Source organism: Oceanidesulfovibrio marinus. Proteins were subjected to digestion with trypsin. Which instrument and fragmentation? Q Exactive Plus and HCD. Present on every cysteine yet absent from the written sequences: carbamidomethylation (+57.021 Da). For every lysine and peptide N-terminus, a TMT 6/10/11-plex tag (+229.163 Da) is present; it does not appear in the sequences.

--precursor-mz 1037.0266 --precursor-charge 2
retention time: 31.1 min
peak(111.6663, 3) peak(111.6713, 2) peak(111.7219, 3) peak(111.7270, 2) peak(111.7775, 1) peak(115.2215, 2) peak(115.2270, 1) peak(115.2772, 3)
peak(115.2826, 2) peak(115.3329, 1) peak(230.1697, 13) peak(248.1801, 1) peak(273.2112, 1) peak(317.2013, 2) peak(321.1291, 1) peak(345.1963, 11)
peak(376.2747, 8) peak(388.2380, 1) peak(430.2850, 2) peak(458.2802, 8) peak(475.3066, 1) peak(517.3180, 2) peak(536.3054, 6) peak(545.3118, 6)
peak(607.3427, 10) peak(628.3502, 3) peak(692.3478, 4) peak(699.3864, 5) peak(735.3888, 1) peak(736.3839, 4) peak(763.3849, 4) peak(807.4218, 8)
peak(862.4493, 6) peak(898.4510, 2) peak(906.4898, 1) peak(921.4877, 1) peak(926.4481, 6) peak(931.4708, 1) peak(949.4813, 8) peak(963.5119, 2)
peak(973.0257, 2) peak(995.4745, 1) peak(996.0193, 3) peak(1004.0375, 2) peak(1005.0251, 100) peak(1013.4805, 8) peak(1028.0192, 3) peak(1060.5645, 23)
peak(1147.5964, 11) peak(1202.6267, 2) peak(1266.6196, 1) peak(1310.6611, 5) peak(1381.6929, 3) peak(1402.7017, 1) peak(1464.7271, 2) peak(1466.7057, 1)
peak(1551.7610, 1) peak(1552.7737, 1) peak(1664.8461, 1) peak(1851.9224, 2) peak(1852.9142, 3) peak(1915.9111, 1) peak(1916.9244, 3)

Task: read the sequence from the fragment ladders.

Precursor m/z 1037.0266 at 2+ works out to 2072.039 Da neutral mass.

y series (read from the C-terminus; start 19.018, water plus a proton):
y1 376.2747: +357.2569 = K(+229.16)
y2 536.3054: +160.0307 = C(+57.02)
y3 607.3427: +71.0373 = A
y4 736.3839: +129.0412 = E
y5 807.4218: +71.0379 = A
y6 906.4898: +99.0680 = V
y7 963.5119: +57.0221 = G
y8 1060.5645: +97.0526 = P
y9 1147.5964: +87.0319 = S
y10 1310.6611: +163.0647 = Y
y11 1381.6929: +71.0318 = A
MH+ minus the last y ion: 691.35 = a gap, left open

The b ions, taken from the N-terminus, build up from a proton (1.007):
b1 345.1963: +344.1890 = D with the terminal +229.16
b2 458.2802: +113.0839 = L/I
b3 545.3118: +87.0316 = S
b4 692.3478: +147.0360 = M(+15.99)
b5 763.3849: +71.0371 = A
b6 926.4481: +163.0632 = Y
b7 1013.4805: +87.0324 = S
b(n) 1266.6196: +253.1391 = a gap (could be P + R, in either order)
b(n) 1466.7057: +200.0861 = a gap (could be A + E, in either order)
Subtract the last b ion from the whole peptide (MH+, less water): 588.33 = a gap, left open

The match is the peptide DLSM[Oxidation]AYSPGVAEACK. Its calculated mass is 2072.032 Da. Note that the steps do not separate L from I.

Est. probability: 99%
Peak annotations: whole tag at 230.1697; a(1) at 317.2013; b(1) at 345.1963; y(1) at 376.2747; a(2) at 430.2850; b(2) at 458.2802; a(3) at 517.3180; y(2) at 536.3054; b(3) at 545.3118; y(3) at 607.3427; b(4)-CH4SO at 628.3502; b(4) at 692.3478; b(5)-CH4SO at 699.3864; a(5) at 735.3888; y(4) at 736.3839; b(5) at 763.3849; y(5) at 807.4218; b(6)-CH4SO at 862.4493; a(6) at 898.4510; y(6) at 906.4898; b(6) at 926.4481; b(7)-CH4SO at 949.4813; y(7) at 963.5119; b(7)-H2O at 995.4745; precursor-CH4SO++ at 1005.0251; b(7) at 1013.4805; precursor-H2O++ at 1028.0192; y(8) at 1060.5645; y(9) at 1147.5964; b(10)-CH4SO at 1202.6267; b(10) at 1266.6196; y(10) at 1310.6611; y(11) at 1381.6929; b(12)-CH4SO at 1402.7017; y(12)-CH4SO at 1464.7271; b(12) at 1466.7057; y(13)-CH4SO at 1551.7610; y(13)-CH4SO isotope at 1552.7737; y(14)-CH4SO at 1664.8461